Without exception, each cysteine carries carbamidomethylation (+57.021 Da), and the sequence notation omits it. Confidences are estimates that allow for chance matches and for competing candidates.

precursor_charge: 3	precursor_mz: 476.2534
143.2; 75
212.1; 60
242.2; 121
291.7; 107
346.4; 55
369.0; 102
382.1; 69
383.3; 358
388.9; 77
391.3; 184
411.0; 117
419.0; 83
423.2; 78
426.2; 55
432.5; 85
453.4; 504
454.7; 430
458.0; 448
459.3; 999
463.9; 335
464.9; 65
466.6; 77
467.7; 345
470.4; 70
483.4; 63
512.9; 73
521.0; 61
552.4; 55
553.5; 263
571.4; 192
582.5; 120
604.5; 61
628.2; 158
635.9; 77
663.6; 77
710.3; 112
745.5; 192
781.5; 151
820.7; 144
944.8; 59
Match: GVNTVPNYVNPPR
Reliability: very likely
Close rivals: none found
PTMs: none
Formula: C63H99N19O19
Precursor mass error: +1.3 ppm
Share of listed intensity explained: 27%
Backbone bonds with an ion: 5 of 12
Source protein: Laccase (M408DRAFT_327727, A0A0C3ASH0)
Residues: 450-462
Measured neutral mass: 1425.738 Da
Fragment assignments: 453.4 b5-H2O, 463.9 b9-H2O²⁺, 745.5 y6, 242.2 y4²⁺, 582.5 y5, 291.7 y5²⁺, 369.0 y3, 423.2 b8²⁺, 635.9 y11²⁺, 483.4 y4, 521.0 b10-H2O²⁺, 944.8 b9

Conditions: The sample was taken from Serendipita vermifera MAFF 305830. Conditions of this sample: method: 2D LC-MS/MS, LTQ Orbitrap. The protease used was trypsin. Fragment m/z values are accurate only to about 0.5.